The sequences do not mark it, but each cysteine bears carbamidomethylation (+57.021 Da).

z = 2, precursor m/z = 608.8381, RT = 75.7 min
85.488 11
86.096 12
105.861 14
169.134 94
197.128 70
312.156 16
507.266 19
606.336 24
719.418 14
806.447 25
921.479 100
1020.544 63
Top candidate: VPVDSLVFGQR (99%)
Elemental formula: C55H89N15O16
Calculated monoisotopic mass: 1215.6612 Da
Error: +0.4 ppm
Intensity explained: 95%
Bonds covered: 6 of 10
Measured neutral mass: 1215.662 Da
Identified fragments: 86.096 (immonium L/I) | 169.134 (a2) | 197.128 (b2) | 312.156 (PVD internal) | 507.266 (y4) | 606.336 (y5) | 719.418 (y6) | 806.447 (y7) | 921.479 (y8) | 1020.544 (y9)

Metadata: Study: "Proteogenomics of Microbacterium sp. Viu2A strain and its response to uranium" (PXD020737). Origin (species): Microbacterium sp. The peptides come from proteins digested with trypsin. For these measurements the instrument was Q Exactive HF.